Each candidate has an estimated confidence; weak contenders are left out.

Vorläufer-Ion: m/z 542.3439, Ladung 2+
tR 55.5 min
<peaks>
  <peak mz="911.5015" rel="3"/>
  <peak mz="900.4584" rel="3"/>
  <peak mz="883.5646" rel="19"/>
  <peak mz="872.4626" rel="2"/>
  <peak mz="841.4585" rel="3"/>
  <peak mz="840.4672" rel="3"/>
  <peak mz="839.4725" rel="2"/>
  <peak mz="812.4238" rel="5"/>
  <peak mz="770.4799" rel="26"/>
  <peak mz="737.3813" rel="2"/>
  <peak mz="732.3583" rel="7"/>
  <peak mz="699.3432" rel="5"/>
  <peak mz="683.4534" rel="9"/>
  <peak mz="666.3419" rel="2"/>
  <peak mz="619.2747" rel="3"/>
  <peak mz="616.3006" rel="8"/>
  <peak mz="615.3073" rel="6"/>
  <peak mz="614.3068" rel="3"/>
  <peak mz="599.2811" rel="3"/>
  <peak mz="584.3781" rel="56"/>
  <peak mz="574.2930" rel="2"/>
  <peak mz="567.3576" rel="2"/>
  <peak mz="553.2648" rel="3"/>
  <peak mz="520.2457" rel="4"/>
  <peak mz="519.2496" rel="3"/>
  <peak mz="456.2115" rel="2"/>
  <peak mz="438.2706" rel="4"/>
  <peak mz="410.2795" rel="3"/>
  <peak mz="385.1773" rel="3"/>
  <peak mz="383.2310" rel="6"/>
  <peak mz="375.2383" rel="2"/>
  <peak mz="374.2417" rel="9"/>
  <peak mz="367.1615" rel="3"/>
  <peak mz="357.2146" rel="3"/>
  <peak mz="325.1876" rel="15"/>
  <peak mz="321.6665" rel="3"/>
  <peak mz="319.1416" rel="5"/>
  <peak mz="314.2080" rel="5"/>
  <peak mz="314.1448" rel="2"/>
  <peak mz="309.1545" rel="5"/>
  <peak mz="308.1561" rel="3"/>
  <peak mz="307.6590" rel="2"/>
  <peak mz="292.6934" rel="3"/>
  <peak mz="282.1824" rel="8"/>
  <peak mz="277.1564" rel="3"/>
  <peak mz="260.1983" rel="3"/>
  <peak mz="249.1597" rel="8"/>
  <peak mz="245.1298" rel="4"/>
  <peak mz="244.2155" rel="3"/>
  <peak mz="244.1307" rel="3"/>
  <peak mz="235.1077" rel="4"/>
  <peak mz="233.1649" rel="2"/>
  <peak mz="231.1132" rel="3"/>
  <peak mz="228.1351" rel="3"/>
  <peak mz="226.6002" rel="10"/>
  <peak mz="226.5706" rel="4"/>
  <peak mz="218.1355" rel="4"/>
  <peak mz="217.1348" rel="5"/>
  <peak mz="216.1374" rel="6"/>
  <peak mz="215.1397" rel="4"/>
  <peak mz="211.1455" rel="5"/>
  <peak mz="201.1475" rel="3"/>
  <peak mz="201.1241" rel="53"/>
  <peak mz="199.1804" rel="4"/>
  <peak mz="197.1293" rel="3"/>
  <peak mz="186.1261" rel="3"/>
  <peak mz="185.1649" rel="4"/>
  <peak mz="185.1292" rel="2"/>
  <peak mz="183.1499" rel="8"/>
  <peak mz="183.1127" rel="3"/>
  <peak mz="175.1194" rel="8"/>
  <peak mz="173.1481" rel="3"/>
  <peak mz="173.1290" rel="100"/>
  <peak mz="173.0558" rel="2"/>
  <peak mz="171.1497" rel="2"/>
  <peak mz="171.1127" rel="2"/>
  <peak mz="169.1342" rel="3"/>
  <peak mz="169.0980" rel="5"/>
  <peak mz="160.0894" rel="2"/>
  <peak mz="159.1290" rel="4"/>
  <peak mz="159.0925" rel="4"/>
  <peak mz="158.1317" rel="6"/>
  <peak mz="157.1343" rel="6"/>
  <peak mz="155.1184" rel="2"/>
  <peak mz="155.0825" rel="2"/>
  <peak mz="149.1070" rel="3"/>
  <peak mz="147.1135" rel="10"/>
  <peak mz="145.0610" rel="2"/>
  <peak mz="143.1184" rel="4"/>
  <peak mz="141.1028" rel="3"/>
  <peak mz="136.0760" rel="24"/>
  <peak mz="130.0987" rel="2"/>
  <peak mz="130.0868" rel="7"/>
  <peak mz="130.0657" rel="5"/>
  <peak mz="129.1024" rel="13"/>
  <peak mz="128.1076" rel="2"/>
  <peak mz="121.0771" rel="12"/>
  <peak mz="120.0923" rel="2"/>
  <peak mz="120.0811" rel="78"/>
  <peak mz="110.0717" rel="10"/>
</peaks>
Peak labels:
147.1135,y1 +K
260.1983,y2 +L
374.2417,y3 +N
584.3781,y5 +PI
292.6934,y5^2
683.4534,y6 +V
770.4799,y7 +S
883.5646,y8 +L
201.1241,b2 +SL
314.2080,b3 +L
129.1024,y1-H2O
130.0868,y1-NH3
357.2146,y3-NH3
567.3576,y5-NH3
183.1127,b2-H2O
383.2310,b4-H2O
173.1290,a2
169.1342,internal-VP-CO
183.1499,internal-PI-CO
197.1293,internal-VP
211.1455,internal-PI
228.1351,internal-IN
325.1876,internal-PIN
438.2706,internal-PINL
Plausible peptides:
  SLLSVPINLK - 99%
Mods: none | Monoisotopic mass: 1082.6699 Da | Error: +3.0 ppm | Explained intensity: 49% | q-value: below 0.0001

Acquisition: Derived from Arabidopsis thaliana. Proteins were cut into peptides with trypsin. Mass spectrometer Orbitrap Exploris 240, fragmentation HCD.